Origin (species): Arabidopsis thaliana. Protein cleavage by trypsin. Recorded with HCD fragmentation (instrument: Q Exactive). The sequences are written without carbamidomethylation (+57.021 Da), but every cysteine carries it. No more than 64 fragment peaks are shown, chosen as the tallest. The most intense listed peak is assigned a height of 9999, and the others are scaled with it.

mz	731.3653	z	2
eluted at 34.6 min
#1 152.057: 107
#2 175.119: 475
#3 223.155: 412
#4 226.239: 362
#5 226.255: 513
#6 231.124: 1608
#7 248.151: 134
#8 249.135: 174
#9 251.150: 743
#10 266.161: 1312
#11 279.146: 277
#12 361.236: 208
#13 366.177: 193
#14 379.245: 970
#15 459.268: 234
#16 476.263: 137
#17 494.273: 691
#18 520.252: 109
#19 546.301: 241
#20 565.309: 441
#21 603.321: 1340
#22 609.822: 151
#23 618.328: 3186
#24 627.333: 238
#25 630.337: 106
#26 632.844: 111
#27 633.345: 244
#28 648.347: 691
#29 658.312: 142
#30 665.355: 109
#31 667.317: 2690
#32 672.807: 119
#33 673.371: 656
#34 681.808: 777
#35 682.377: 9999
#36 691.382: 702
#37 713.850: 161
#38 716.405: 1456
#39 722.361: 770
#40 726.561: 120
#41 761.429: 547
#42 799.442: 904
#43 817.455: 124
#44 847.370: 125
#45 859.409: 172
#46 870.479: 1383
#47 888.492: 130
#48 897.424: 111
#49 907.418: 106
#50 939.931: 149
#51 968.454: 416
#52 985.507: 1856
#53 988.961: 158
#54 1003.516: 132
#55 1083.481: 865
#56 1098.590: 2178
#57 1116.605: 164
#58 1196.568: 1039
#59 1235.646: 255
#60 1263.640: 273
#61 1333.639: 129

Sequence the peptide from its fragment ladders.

Precursor: m/z 731.3653; charge: 2+; neutral mass: 1460.716 Da.

y fragments, read from the C-terminus, starting with one water and one proton (19.018):
y1 175.119: +156.101 = R
y? 459.268: +284.149 = a gap (could be Q + R, in either order)
y? 546.301: +87.033 = S
y? 603.321: +57.020 = G
y? 716.405: +113.084 = L/I
y? 897.424: +181.019 = T(+79.97)
y? 968.454: +71.030 = A
y? 1083.481: +115.027 = D
y? 1196.568: +113.087 = L/I
y? 1333.639: +137.071 = H
From the final y ion to the full peptide (MH+): 128.08 = K

For the b series, read from the N-terminus and start from a proton (1.007):
b2 266.161: +265.154 = a gap (could be H + K, in either order)
b3 379.245: +113.084 = L/I
b4 494.273: +115.028 = D
b5 565.309: +71.036 = A
b7 859.409: +294.100 = a gap (could be F + M(+15.99), or M + Y, in either order)

Together the steps give KHLDAT[Phospho]LGS{284.149}R, with each open stretch written as its mass. L = Leu or Ile.

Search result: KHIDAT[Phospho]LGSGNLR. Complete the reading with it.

The gap of 284.149 is GNL, calculated 284.148.
The peptide's calculated mass is 1460.714 Da.

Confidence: secure, 99%
Ion assignments: y_1 175.119, int(HI-CO) 223.155, b_2-H2O 248.151, b_2-NH3 249.135, int(HI) 251.150, b_2 266.161, b_3-H2O 361.236, int(HID) 366.177, b_3 379.245, y_4 459.268, b_4-H2O 476.263, b_4 494.273, y_5 546.301, b_5 565.309, y_6 603.321, y_12-H3PO4^2 618.328, b_6-H3PO4 648.347, y_12-H2O^2 658.312, y_12^2 667.317, precursor-H3PO4^2 682.377, y_7 716.405, precursor-H2O^2 722.361, b_7-H3PO4 761.429, y_8-H3PO4 799.442, b_7 859.409, y_9-H3PO4 870.479, y_8 897.424, y_9 968.454, y_10-H3PO4 985.507, y_10 1083.481, y_11-H3PO4 1098.590, y_11 1196.568, y_12-H3PO4 1235.646, y_12 1333.639